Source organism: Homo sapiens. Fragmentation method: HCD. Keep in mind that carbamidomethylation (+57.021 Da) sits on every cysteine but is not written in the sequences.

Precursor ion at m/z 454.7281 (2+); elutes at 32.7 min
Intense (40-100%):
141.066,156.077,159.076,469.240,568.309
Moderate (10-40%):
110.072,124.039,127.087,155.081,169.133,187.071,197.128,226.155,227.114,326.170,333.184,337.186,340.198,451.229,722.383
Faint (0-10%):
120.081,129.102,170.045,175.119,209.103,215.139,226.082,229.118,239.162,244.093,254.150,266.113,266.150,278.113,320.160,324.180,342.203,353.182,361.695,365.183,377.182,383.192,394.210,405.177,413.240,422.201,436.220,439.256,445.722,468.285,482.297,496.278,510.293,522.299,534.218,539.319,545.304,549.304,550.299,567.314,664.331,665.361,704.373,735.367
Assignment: GEGPVELAH 99%
Mods: none
Theoretical neutral mass: 907.4399 Da
Error: +1.9 ppm
Intensity explained: 79%
Bonds covered: 7 of 8
Protein match: U5 small nuclear ribonucleoprotein TSSC4 (TSSC4, Q9Y5U2)
Location: 251-259
Organism: Homo sapiens
Neutral mass: 907.442 Da
Stretches of unproven order: G1-E2
Ion assignments: 156.08: y1, 227.11: y2, 340.20: y3, 469.24: y4, 568.31: y5, 665.36: y6, 333.18: y6^2+, 722.38: y7, 361.70: y7^2+, 187.07: b2, 244.09: b3, 209.10: y2-H2O, 451.23: y4-H2O, 550.30: y5-H2O, 324.18: y6-H2O^2+, 704.37: y7-H2O, 226.08: b3-H2O, 422.20: b5-H2O, 664.33: b7-H2O, 735.37: b8-H2O, 159.08: a2, 445.72: precursor-H2O^2+, 127.09: int. GP-CO, 155.08: int. GP, 169.13: int. PV-CO, 197.13: int. PV, 229.12: int. VE, 254.15: int. GPV, 326.17: int. PVE, 342.20: int. VEL, 383.19: int. EGPV, 413.24: int. VELA, 439.26: int. PVEL, 510.29: int. PVELA, 110.07: imm H